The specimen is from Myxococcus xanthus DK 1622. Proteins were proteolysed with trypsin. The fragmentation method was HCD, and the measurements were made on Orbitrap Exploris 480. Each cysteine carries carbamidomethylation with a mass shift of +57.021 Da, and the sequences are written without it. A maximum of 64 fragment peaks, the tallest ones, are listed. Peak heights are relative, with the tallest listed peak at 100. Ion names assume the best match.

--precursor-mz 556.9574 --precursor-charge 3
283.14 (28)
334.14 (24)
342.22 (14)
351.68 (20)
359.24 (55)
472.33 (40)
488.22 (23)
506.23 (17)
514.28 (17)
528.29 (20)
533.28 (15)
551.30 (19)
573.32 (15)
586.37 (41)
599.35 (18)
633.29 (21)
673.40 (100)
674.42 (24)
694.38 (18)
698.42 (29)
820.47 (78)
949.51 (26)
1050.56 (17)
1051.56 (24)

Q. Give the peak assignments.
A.
- 673.40: y6
- 820.47: y7
- 359.24: y3
- 586.37: y5
- 472.33: y4
- 949.51: y8
- 334.14: int. GEF
- 488.22: b5-H2O
- 506.23: b5
- 1050.56: y9
- 573.32: y10-H2O++
- 342.22: y3-NH3

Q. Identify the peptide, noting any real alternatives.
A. TAGEFLTEFSNILAR (0.99)

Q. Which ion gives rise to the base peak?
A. The peak at m/z 673.40 is the ion y6, which here means the last 6 residues (SNILAR), charge 1+.

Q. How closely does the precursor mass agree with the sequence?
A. We calculate m/z 556.9579, so the error is -0.9 ppm.

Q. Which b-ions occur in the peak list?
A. b5.

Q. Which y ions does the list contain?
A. y3, y4, y5, y6, y7, y8 and y9.